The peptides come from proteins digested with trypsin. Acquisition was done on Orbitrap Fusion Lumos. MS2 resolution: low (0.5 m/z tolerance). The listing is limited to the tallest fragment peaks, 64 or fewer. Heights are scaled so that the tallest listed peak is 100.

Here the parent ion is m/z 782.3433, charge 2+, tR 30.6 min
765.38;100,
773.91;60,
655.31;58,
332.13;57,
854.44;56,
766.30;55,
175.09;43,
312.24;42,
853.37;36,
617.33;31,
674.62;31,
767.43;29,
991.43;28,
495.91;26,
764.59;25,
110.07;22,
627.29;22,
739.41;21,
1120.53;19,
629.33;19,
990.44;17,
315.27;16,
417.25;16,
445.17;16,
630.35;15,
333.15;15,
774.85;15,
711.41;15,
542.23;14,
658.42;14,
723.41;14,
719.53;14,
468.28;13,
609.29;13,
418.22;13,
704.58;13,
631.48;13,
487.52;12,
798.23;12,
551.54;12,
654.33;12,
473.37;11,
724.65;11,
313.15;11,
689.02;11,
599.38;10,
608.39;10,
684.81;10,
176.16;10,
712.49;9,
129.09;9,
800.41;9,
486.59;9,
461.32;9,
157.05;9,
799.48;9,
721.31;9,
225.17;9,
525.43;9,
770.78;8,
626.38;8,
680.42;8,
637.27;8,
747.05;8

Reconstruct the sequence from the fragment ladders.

The precursor at m/z 782.3433 with charge 2+ has a neutral mass of 1562.672 Da.

y ladder, starting at 19.018 for water plus a proton, read from the C-terminus:
y1 175.09: +156.07 = R
y2 312.24: +137.15 = H
y4 542.23: +229.99 = perhaps D + D, or E + T, or M + V (order unknown)
y5 629.33: +87.10 = S
y6 766.30: +136.97 = H
y7 853.37: +87.07 = S
y8 990.44: +137.07 = H
Delta mass, final y ion to intact peptide (MH+): 573.24 = a stretch that the mass alone does not identify

From the N-terminus, the b series, with one proton (1.007) as its origin:
b? 332.13: +331.12 = a stretch that the mass alone does not identify
b? 445.17: +113.04 = L/I
b? 711.41: +266.24 = perhaps E + H (order unknown)
b? 798.23: +86.82 = S

Given the precursor mass, the b ion at 445.17 and the y ion at 990.44 break bonds that are 129.08 apart: E

What the steps support is (331.12 Da)LEHSHS(229.99 Da)HR; they leave the rest open. L is written for L/I.

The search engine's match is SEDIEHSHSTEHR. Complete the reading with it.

- SED: calculated 331.102, observed 331.12
- TE: calculated 230.090, observed 229.99
Calculated mass 1562.671 Da; observed 1562.672 Da.

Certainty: 99%
Explained peaks:
  175.09 y1 +R
  312.24 y2 +H
  542.23 y4 +TE
  629.33 y5 +S
  766.30 y6 +H
  853.37 y7 +S
  990.44 y8 +H
  495.91 y8++
  674.62 y11++ +DIE
  332.13 b3 +SED
  445.17 b4 +I
  711.41 b6 +EH
  798.23 b7 +S
  157.05 y1-H2O
  417.25 a4
  110.07 immonium H
  767.43 y6 13C